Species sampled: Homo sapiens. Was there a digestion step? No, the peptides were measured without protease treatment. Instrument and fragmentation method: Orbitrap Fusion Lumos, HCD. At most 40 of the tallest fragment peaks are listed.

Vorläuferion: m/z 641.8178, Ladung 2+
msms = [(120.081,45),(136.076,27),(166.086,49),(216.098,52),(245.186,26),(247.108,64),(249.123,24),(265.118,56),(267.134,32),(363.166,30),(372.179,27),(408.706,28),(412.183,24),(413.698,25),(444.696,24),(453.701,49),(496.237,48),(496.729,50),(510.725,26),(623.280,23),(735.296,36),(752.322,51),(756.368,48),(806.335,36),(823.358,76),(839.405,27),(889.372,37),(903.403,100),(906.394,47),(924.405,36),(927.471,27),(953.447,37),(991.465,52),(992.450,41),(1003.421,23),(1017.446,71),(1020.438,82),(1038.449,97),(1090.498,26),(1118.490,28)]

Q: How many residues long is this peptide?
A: Number of residues: 11.

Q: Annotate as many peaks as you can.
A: 245.19 y2 +IL | 623.28 b5 | 752.32 b6 +E | 823.36 b7 +A | 412.18 b7++ | 924.41 b8 +T | 1038.45 b9 +N | 735.30 b6-NH3 | 806.34 b7-NH3 | 906.39 b8-H2O | 453.70 b8-H2O++ | 1020.44 b9-H2O | 510.73 b9-H2O++

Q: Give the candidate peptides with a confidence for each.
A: QHEVEEATNIL
ID confidence: high, 99%
Other contenders: -

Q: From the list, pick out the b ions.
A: b5, b6, b7, b8 and b9.

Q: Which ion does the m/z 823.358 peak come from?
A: m/z 823.358 is labelled b7, which refers to the first 7 residues (QHEVEEA), charge 1+.